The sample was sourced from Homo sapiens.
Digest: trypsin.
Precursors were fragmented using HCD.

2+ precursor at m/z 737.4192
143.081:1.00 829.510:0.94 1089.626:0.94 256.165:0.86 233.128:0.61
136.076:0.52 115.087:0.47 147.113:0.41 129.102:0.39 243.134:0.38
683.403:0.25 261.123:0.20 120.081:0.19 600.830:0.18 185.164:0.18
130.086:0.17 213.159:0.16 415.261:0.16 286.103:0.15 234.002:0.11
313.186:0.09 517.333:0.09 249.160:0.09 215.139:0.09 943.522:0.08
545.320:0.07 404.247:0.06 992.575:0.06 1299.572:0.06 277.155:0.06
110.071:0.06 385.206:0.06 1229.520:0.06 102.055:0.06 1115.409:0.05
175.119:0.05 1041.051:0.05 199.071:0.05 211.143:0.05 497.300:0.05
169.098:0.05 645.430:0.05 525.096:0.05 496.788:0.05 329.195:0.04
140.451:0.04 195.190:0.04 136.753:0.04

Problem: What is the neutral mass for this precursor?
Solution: 1472.824 Da; that is (m/z − 1.00728) times 2.

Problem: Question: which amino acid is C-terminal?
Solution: Lysine, i.e. K.

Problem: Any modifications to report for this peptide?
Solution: Yes, list carbamylation on the N-terminus.

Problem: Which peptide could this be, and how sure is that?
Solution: (carb)-VLEPYPSKLSGLK, near certain, 99%

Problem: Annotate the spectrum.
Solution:
102.06 E immonium
115.09 a1+
129.10 y1-H2O+
130.09 y1-NH3+
136.08 Y immonium
143.08 b1+
147.11 y1+
215.14 internal LE-CO
233.13 internal PY-CO
243.13 internal LE
256.17 b2+
261.12 internal PY
313.19 internal PSK
385.21 b3+
404.25 y4+
415.26 y8++
496.79 y9++
517.33 y5+
545.32 y10++
600.83 y11-H2O++
645.43 y6+
829.51 y8+
992.58 y9+
1089.63 y10+